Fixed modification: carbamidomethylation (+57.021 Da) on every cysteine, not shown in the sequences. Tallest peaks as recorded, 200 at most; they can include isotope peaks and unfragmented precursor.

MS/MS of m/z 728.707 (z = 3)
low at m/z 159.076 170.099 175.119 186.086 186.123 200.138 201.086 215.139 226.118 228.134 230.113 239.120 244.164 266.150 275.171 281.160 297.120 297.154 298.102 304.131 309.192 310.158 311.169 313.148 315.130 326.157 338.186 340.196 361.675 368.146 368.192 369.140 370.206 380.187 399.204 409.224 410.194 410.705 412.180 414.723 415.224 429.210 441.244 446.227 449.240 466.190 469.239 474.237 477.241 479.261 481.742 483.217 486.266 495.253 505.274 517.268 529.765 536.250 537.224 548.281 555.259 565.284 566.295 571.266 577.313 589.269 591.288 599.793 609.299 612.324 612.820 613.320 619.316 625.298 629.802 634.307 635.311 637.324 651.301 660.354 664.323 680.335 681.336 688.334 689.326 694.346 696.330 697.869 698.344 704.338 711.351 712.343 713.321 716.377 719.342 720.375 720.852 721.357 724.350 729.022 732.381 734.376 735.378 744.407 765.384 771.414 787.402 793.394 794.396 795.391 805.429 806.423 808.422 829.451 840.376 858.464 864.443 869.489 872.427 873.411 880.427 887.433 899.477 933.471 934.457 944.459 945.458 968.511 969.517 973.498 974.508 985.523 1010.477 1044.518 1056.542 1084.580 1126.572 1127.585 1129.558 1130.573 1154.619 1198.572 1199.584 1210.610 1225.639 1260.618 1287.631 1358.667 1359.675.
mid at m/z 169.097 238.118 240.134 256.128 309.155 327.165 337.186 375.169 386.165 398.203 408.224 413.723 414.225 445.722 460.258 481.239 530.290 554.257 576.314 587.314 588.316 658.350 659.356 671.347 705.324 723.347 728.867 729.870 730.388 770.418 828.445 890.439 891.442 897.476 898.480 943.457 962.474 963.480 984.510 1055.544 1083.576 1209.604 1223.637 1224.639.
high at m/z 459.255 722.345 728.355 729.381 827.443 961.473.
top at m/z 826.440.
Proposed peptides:
1) QGQ(deam)APAPAPAAPASAAPAAGAPSGAK, probability 98%
Chemical formula: C94H150N28O32 | Calculated monoisotopic mass: 2183.0971 Da | Cleavages seen: 19 of 25 | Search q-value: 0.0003 | Protein match: Dihydrolipoamide acetyltransferase component of pyruvate dehydrogenase complex (A0A7M7IP70) | Location: 259-284 | Protein's organism: Nasonia vitripennis | Residues the ladder does not order: Q1-G2, P9-A10, P17-A18, P22-S23, G24-K26
Annotation: 159.076 = int(AS); 169.097 = int(AP); 170.099 = int(AP) 13C; 186.086 = b2+; 200.138 = y2-H2O+; 201.086 = int(Q(deam)A); 226.118 = int(GAP); 230.113 = int(ASA); 238.118 = int(PAS-H2O); 239.120 = int(PAS-H2O) 13C; 240.134 = int(APA); 256.128 = int(PAS); 266.150 = int(PAP); 275.171 = y3+; 297.120 = b3-H2O+; 297.154 = int(PAAG); 298.102 = b3-NH3+; 311.169 = int(APAA); 313.148 = int(GAPS); 315.130 = b3+; 327.165 = int(APAS); 337.186 = int(APAP); 338.186 = int(APAP) 13C; 368.192 = int(PAAGA); 369.140 = b4-NH3+; 386.165 = b4+; 398.203 = int(PASAA); 399.204 = int(PASAA) 13C; 408.224 = int(PAPAA); 409.224 = int(PAPAA) 13C; 413.723 = y10++; 414.225 = y10++ 13C; 414.723 = y10++ 13C2; 415.224 = y10++ 13C3; 441.244 = y5-H2O+; 449.240 = y11++; 459.255 = y5+; 460.258 = y5+ 13C; 466.190 = b5-NH3+; 483.217 = b5+; 495.253 = int(PAAPAS); 505.274 = int(PAPAPA); 530.290 = y6+; 536.250 = b6-H2O+; 537.224 = b6-NH3+; 554.257 = b6+; 555.259 = b6+ 13C; 587.314 = y7+; 588.316 = y7+ 13C; 612.324 = y15++; 612.820 = y15++ 13C; 613.320 = y15++ 13C2; 651.301 = b7+; 658.350 = y8+; 659.356 = y8+ 13C; 660.354 = y8+ 13C2; 694.346 = a8+; 704.338 = b8-H2O+; 705.324 = b8-NH3+; 722.345 = b8+; 723.347 = b8+ 13C; 724.350 = b8+ 13C2; 808.422 = y10-H2O+; 826.440 = y10+; 827.443 = y10+ 13C; 828.445 = y10+ 13C2; 829.451 = y10+ 13C3; 872.427 = b10-H2O+; 873.411 = b10-NH3+; 890.439 = b10+; 891.442 = b10+ 13C; 897.476 = y11+; 898.480 = y11+ 13C; 899.477 = y11+ 13C2; 933.471 = a11+; 943.457 = b11-H2O+; 944.459 = b11-H2O+ 13C; 945.458 = b11-H2O+ 13C2; 961.473 = b11+; 962.474 = b11+ 13C; 963.480 = b11+ 13C2; 968.511 = y12+; 969.517 = y12+ 13C; 1055.544 = y13+; 1056.542 = y13+ 13C; 1126.572 = y14+; 1127.585 = y14+ 13C; 1129.558 = b13+; 1198.572 = b14-H2O+; 1199.584 = b14-H2O+ 13C; 1223.637 = y15+; 1224.639 = y15+ 13C; 1225.639 = y15+ 13C2; 1287.631 = b15+; 1358.667 = b16+; 1359.675 = b16+ 13C

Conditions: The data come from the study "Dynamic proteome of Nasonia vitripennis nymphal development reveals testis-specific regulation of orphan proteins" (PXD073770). The biological source of the sample is Nasonia vitripennis. The proteins were cleaved with trypsin. MS/MS acquired on Q Exactive HF.